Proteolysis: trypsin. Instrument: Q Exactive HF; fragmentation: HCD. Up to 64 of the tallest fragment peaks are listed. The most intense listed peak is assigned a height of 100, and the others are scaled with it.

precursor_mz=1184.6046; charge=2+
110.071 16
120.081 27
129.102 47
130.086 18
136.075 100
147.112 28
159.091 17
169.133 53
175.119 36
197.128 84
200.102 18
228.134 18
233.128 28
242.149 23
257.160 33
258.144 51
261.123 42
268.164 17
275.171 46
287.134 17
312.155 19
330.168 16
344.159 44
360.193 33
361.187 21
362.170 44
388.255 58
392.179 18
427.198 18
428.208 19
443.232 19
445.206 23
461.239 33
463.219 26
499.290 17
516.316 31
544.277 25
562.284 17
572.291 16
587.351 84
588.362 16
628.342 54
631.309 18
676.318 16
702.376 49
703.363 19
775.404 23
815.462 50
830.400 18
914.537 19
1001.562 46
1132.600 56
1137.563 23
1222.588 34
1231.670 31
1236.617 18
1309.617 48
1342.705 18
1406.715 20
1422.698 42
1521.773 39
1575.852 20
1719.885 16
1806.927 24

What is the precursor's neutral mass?
2367.195 Da. Working: subtract the proton mass 1.00728 from the m/z, then multiply by 2.

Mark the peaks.
147.112 = y1 | 275.171 = y2 | 388.255 = y3 | 516.316 = y4 | 587.351 = y5 | 702.376 = y6 | 815.462 = y7 | 914.537 = y8 | 1001.562 = y9 | 1132.600 = y10 | 1231.670 = y11 | 1575.852 = y15 | 1719.885 = y17 | 1806.927 = y18 | 197.128 = b2 | 360.193 = b3 | 461.239 = b4 | 562.284 = b5 | 1236.617 = b13 | 129.102 = y1-H2O | 130.086 = y1-NH3 | 257.160 = y2-H2O | 258.144 = y2-NH3 | 499.290 = y4-NH3 | 443.232 = b4-H2O | 544.277 = b5-H2O | 631.309 = b6-H2O | 169.133 = a2 | 200.102 = int(AQ) | 233.128 = int(PY-CO) | 242.149 = int(QI) | 261.123 = int(PY) | 344.159 = int(PYT-H2O) | 362.170 = int(PYT) | 463.219 = int(PYTT) | 136.075 = Y immonium

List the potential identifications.
VPYTTSGSGSSLVMSVLDAQIQK
Estimated probability: 99%

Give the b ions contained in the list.
b2, b3, b4, b5 and b13.